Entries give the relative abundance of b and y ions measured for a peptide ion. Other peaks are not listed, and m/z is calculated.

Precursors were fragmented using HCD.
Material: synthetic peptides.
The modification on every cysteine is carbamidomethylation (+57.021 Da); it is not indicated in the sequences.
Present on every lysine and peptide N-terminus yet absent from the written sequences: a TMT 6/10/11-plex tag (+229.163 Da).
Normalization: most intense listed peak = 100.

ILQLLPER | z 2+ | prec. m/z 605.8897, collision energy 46
[175.119,73] [y1+] [304.162,2] [y2+] [343.254,48] [b1+] [401.214,28] [y3+] [456.338,47] [b2+] [514.298,10] [y4+]
[584.397,100] [b3+] [627.382,8] [y5+] [697.481,31] [b4+] [755.441,6] [y6+] [810.565,6] [b5+] [868.525,16] [y7+]

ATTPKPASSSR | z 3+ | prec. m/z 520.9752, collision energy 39
[175.119,32] [y1+] [301.207,22] [b1+] [349.183,6] [y3+] [402.255,14] [b2+] [436.215,12] [y4+] [479.310,100] [b5++]
[503.303,33] [b3+] [527.837,7] [b6++] [529.811,54] [y8++] [563.355,20] [b7++] [580.335,14] [y9++] [604.305,54] [y6+]
[606.871,16] [b8++] [630.859,26] [y10++] [650.387,19] [b9++] [693.903,38] [b10++] [1058.616,13] [y8+]

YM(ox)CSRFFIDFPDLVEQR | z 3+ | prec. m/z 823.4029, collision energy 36
[175.119,33] [y1+] [303.178,67] [y2+] [393.234,10] [b1+] [428.730,7] [y7++] [432.220,7] [y3+] [472.220,3] [b5++]
[531.289,7] [y4+] [644.373,83] [y5+] [733.344,47] [b9++] [759.400,10] [y6+] [763.388,13] [y12++] [806.878,7] [b10++]
[856.452,40] [y7+] [884.954,7] [y14++] [912.918,27] [b12++] [964.970,3] [y15++] [969.460,10] [b13++] [1003.521,100] [y8+]
[1018.994,3] [b14++] [1083.516,3] [b15++] [1118.548,20] [y9+] [1231.632,10] [y10+] [1378.700,7] [y11+] [1525.769,3] [y12+]

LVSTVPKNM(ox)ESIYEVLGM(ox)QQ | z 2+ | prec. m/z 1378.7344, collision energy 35
[147.076,6] [y1+] [275.135,28] [y2+] [343.254,77] [b1+] [422.170,12] [y3+] [442.323,62] [b2+] [479.192,9] [y4+]
[529.355,34] [b3+] [592.276,14] [y5+] [630.402,91] [b4+] [729.471,100] [b5+] [787.455,12] [b10++] [830.971,23] [b11++]
[887.513,31] [b12++] [969.045,28] [b13++] [1033.566,91] [b14++] [1083.100,48] [b15++] [1139.642,17] [b16++] [1168.153,16] [b17++]
[1183.781,11] [b7+] [1241.671,8] [b18++] [1297.824,11] [b8+] [1305.700,6] [b19++]

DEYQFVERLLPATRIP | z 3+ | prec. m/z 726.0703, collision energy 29
[116.071,38] [y1+] [229.155,12] [y2+] [327.700,19] [y6++] [345.197,35] [b1+] [474.240,35] [b2+] [518.835,85] [y9++]
[637.303,15] [b3+] [648.825,42] [b8++] [654.393,100] [y6+] [705.367,27] [b9++] [761.909,92] [b10++] [765.362,46] [b4+]
[767.477,31] [y7+] [845.954,31] [b12++] [851.986,27] [y14++] [880.561,35] [y8+] [896.478,19] [b13++] [912.430,35] [b5+]
[916.507,27] [y15++] [974.528,35] [b14++] [1140.541,19] [b7+]

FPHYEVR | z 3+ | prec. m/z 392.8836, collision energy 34
[175.119,15] [y1+] [274.187,32] [y2+] [283.650,1] [y4++] [306.179,16] [b3++] [352.180,5] [y5++] [377.239,100] [b1+]
[387.710,3] [b4++] [400.706,6] [y6++] [403.230,21] [y3+] [452.232,5] [b5++] [474.291,24] [b2+] [566.293,50] [y4+]
[611.350,10] [b3+] [703.352,6] [y5+] [800.405,2] [y6+]

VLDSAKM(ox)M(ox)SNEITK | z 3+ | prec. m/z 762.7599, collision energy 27
[329.239,33] [b1+] [376.276,33] [y1+] [477.323,33] [y2+] [557.350,100] [b3+] [865.465,33] [y11++]

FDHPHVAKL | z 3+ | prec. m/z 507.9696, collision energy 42
[315.166,9] [b3++] [363.692,2] [b4++] [377.239,10] [b1+] [398.766,8] [y5++] [432.222,8] [b5++] [481.756,1] [b6++]
[489.360,15] [y2+] [492.266,100] [b2+] [517.274,1] [b7++] [560.397,44] [y3+] [629.324,42] [b3+] [659.465,29] [y4+]
[726.377,1] [b4+] [796.524,4] [y5+] [893.577,2] [y6+]

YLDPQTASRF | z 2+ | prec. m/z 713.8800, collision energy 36
[166.086,2] [y1+] [322.187,1] [y2+] [393.234,12] [b1+] [409.219,1] [y3+] [480.257,2] [y4+] [506.318,6] [b2+]
[581.304,2] [y5+] [621.345,77] [b3+] [631.341,10] [b9++] [709.363,1] [y6+] [718.397,2] [b4+] [806.416,100] [y7+]
[846.456,5] [b5+] [921.442,4] [y8+] [947.504,2] [b6+] [1018.541,2] [b7+] [1034.526,3] [y9+] [1105.573,2] [b8+]

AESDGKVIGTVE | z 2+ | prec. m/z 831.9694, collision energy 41
[148.060,7] [y1+] [247.129,10] [y2+] [301.207,61] [b1+] [430.250,54] [b2+] [517.282,14] [b3+] [518.282,4] [y5+]
[523.798,94] [b6++] [573.332,70] [b7++] [573.832,41] [y9++] [617.350,8] [y6+] [629.874,29] [b8++] [632.309,100] [b4+]
[658.385,29] [b9++] [689.330,13] [b5+] [708.909,15] [b10++] [758.443,1] [b11++] [974.608,1] [y7+] [1031.630,10] [y8+]
[1046.588,7] [b6+] [1145.657,2] [b7+] [1146.657,3] [y9+] [1233.689,4] [y10+]

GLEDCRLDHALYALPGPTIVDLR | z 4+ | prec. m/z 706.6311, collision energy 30
[175.119,4] [y1+] [288.203,30] [y2+] [403.230,1] [y3+] [407.245,13] [y7++] [442.554,16] [b9+++] [466.233,33] [b10+++]
[484.282,35] [y9++] [502.298,6] [y4+] [503.928,36] [b11+++] [529.318,2] [b3+] [540.824,3] [y10++] [558.282,31] [b12+++]
[581.961,24] [b13+++] [594.798,11] [b8++] [615.382,6] [y5+] [619.656,1] [b14+++] [644.345,15] [b4+] [663.327,16] [b9++]
[698.846,28] [b10++] [716.430,6] [y6+] [755.388,33] [b11++] [813.483,15] [y7+] [836.919,28] [b12++] [870.504,22] [y8+]
[872.438,68] [b13++] [928.980,34] [b14++] [967.557,100] [y9+] [1006.017,2] [b16++] [1080.641,3] [y10+] [1151.678,2] [y11+]
[1188.588,3] [b8+] [1314.742,1] [y12+]